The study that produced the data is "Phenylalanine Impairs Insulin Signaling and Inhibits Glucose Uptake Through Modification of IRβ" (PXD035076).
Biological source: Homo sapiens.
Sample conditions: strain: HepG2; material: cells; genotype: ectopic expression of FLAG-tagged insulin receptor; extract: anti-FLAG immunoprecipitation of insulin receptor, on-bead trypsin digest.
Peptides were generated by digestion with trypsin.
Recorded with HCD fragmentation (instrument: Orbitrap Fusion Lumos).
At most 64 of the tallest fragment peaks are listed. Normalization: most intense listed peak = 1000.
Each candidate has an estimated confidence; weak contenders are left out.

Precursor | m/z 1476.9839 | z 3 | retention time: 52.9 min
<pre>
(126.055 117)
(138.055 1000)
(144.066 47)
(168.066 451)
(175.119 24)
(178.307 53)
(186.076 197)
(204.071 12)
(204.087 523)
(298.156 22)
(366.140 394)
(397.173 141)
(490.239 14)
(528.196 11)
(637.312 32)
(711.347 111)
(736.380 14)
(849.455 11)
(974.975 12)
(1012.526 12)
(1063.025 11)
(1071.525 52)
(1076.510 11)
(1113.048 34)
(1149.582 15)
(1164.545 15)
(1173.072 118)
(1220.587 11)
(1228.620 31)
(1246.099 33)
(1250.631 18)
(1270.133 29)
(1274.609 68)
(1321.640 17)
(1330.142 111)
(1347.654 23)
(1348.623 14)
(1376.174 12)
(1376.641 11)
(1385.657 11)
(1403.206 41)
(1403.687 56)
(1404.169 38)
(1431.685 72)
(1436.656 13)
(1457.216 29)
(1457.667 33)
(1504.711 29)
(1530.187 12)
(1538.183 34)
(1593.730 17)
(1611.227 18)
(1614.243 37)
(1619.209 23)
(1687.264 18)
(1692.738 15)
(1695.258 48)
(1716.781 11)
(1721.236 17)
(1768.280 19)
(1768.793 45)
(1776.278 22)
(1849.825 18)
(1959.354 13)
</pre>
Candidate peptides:
* WKPPSDPNGNITHYLVFWER carrying about 1972 Da of N-glycan of unsettled composition, taking the precursor as the M+1 isotope peak (90%)
Neutral mass: 4427.930 Da
Matched peaks: 175.119 y1 +R, 490.239 y3 +WE, 637.312 y4 +F, 736.380 y5 +V, 849.455 y6 +L, 1012.526 y7 +Y, 1149.582 y8 +H, 1250.631 y9 +T, 1071.525 y18^2+, 711.347 b6, 298.156 b2-17, 138.055 ox HexNAc fragment, 144.066 ox HexNAc fragment, 168.066 ox HexNAc-2H2O, 186.076 ox HexNAc-H2O, 204.087 ox HexNAc, 366.140 ox HexHexNAc, 528.196 ox Hex2HexNAc, 1228.620 Y0^2+, 1330.142 Y1^2+, 1431.685 Y2^2+, 1504.711 Y2+Fuc^2+, 1593.730 Y4^2+, 397.173 int PPSD